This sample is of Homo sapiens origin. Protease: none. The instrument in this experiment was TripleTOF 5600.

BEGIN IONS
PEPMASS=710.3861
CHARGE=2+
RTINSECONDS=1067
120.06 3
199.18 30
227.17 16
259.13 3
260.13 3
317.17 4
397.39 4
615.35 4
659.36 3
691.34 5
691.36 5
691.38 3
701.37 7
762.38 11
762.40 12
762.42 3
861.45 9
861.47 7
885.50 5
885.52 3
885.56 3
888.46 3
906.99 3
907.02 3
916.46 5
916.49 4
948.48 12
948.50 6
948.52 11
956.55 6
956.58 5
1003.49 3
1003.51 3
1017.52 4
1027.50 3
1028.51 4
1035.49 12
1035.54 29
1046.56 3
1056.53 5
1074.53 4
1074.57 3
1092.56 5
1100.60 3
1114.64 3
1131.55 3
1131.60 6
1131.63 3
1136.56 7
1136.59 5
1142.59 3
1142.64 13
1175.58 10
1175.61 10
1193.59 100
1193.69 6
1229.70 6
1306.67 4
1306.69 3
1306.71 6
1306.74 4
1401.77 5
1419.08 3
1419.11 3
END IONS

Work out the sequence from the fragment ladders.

The precursor sits at m/z 710.3861 with charge 2+, so the neutral mass is 1418.758 Da.

Reading the y ions from the C-terminus, with water plus a proton (19.018) as the start:
y1 120.06: +101.04 = T
y 691.36: +571.30 = residues left unassigned
y 762.38: +71.02 = A
y 861.45: +99.07 = V
y 948.48: +87.03 = S
y 1136.56: +188.08 = a mass that would fit G + M, or S + T
y 1193.59: +57.03 = G
y 1306.67: +113.08 = L/I
Delta mass, final y ion to intact peptide (MH+): 113.09 = L/I

Reading from the N-terminal end, the b series starts at a proton (1.007):
b2 227.17: +226.16 = tentatively L/I + L/I
b 885.52: +658.35 = residues left unassigned
b 956.55: +71.03 = A
b 1142.64: +186.09 = W
Interval from the last b ion to the full peptide (MH+ less H2O): 259.11 = a mass that would fit C + R, or M + Q

The complement of y 691.36 lies 156.11 from b 885.52: R
The complement of y 120.06 lies 158.07 from b 1142.64: a mass that would fit A + S, or G + T

Partial sequence: LLG[gap 188.08]SVARAW[gap 158.07]T. Leu and Ile weigh the same, so both are written L.

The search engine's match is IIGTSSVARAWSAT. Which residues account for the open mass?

- TS: calculated 188.080, observed 188.08
- SA: calculated 158.069, observed 158.07
Whole peptide: calculated 1418.752 Da, measured 1418.758.

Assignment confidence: confident
Peak assignments: 120.06 = y1 | 691.36 = y6 | 762.38 = y7 | 861.45 = y8 | 948.48 = y9 | 1035.54 = y10 | 1136.56 = y11 | 1193.59 = y12 | 1306.67 = y13 | 227.17 = b2 | 885.52 = b9 | 956.55 = b10 | 1142.64 = b11 | 1229.70 = b12 | 615.35 = b12(2+) | 260.13 = y3-H2O | 1017.52 = y10-H2O | 1175.58 = y12-H2O | 199.18 = a2 | 1114.64 = a11 | 701.37 = prec-H2O(2+)